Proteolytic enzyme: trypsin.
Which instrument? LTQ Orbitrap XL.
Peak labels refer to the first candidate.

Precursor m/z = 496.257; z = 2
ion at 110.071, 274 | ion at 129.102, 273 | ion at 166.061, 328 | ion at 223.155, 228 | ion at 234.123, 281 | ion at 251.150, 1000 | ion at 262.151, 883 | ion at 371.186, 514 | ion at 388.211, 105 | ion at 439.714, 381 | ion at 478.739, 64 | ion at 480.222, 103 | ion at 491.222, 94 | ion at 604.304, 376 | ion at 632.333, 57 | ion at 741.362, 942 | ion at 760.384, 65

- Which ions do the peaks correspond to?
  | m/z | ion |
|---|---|
| 262.151 | y2 +SR |
| 491.222 | y4 +ND |
| 604.304 | y5 +L |
| 741.362 | y6 +H |
| 371.186 | y6 2+ |
| 439.714 | y7 2+ +H |
| 251.150 | b2 +LH |
| 388.211 | b3 +H |
| 223.155 | a2 |
| 480.222 | int(HLND) |
| 110.071 | imm. H |

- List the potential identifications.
  LHHLNDSR
ID confidence: 99%

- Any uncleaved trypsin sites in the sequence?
  It has none.